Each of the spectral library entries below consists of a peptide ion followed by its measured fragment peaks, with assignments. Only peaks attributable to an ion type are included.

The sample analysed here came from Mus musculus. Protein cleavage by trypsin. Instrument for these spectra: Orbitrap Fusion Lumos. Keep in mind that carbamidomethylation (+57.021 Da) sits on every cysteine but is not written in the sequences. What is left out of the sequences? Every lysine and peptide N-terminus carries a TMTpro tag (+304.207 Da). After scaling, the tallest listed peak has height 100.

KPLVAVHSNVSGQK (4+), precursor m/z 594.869
- mz:110.071, h:53, label:imm(H)
- mz:202.082, h:4, label:int(SN)
- mz:225.097, h:7, label:int(HS)
- mz:305.214, h:27, label:intact tag
- mz:310.211, h:4, label:int(PLV)
- mz:451.319, h:54, label:y1
- mz:518.989, h:8, label:b9+++
- mz:562.350, h:5, label:y2-NH3
- mz:579.382, h:14, label:y2
- mz:636.398, h:19, label:y3
- mz:723.430, h:39, label:y4
- mz:737.515, h:23, label:b1
- mz:822.497, h:7, label:y5
- mz:919.654, h:7, label:a3
- mz:936.539, h:5, label:y6
- mz:947.651, h:22, label:b3
- mz:1023.573, h:5, label:y7
- mz:1046.719, h:46, label:b4
- mz:1089.763, h:6, label:a5
- mz:1117.756, h:100, label:b5
- mz:1188.828, h:13, label:a6
- mz:1216.824, h:79, label:b6
- mz:1353.881, h:9, label:b7
- mz:1422.903, h:13, label:b8-H2O
- mz:1440.914, h:13, label:b8
Certainty: high, 99%